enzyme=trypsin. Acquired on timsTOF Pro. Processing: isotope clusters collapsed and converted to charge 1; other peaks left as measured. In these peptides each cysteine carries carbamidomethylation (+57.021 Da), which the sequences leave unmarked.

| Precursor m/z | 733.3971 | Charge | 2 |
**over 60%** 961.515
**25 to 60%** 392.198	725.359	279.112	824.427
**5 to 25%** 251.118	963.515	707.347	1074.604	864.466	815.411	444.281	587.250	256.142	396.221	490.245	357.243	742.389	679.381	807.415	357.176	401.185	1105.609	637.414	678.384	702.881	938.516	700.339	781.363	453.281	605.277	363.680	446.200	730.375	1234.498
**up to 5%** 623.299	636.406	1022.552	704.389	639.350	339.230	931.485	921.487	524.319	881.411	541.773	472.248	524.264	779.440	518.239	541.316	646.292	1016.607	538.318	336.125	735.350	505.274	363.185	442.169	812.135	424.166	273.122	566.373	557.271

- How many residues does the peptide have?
  The peptide has 12 residues.

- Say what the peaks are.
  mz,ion
251.118,a2
279.112,b2
357.243,y3
392.198,b3
444.281,y4
472.248,y8-H2O²⁺
518.239,int PWSF
678.384,y6
864.466,y7
961.515,y8
1074.604,y9

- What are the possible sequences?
  MFLIPWSFSPLK [0.99]

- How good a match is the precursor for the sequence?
  The calculated m/z equals 733.3992; accordingly, the error equals -2.9 ppm.

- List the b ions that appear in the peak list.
  b2 and b3.